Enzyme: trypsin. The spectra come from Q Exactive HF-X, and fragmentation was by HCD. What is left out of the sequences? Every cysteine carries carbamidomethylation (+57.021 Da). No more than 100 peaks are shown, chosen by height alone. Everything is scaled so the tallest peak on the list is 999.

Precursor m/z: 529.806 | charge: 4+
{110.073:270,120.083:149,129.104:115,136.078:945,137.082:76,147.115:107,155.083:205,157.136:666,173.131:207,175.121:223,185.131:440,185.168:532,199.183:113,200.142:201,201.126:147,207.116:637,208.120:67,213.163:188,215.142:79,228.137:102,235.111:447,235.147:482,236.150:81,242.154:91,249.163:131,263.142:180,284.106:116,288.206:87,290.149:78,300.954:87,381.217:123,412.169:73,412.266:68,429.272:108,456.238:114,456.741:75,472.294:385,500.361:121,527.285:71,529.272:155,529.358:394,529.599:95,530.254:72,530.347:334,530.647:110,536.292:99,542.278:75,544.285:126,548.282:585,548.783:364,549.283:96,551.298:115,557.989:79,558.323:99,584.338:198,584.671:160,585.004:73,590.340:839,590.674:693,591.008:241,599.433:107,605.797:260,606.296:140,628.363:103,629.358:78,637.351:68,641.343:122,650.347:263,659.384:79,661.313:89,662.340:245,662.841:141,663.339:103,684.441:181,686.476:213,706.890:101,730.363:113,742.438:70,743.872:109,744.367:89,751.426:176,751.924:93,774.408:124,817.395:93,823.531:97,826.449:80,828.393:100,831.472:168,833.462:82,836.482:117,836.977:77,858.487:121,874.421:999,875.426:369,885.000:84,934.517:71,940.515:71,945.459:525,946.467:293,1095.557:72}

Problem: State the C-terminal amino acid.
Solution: Arginine [R].

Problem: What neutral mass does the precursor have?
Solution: Take the m/z, subtract 1.00728, multiply what remains by 4, and you get 2115.195 Da.

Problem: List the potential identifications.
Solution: AYIPGIGHNLQEHSVVLIR (prob. 99%)

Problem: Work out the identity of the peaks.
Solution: 110.073: imm H, 136.078: imm Y, 137.082: imm Y 13C, 175.121: y1, 207.116: a2, 208.120: a2 13C, 228.137: int GIG, 235.111: b2, 288.206: y2, 412.266: y7++, 500.361: y4, 557.989: y15+++, 558.323: y15+++ 13C, 590.340: y16+++, 590.674: y16+++ 13C, 591.008: y16+++ 13C2, 599.433: y5, 751.426: y13++, 751.924: y13++ 13C, 823.531: y7, 836.482: y15++, 836.977: y15++ 13C, 885.000: y16++

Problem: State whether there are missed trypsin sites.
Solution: There are none.

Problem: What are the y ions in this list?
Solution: y1, y2, y4, y5, y7, y13, y15 and y16.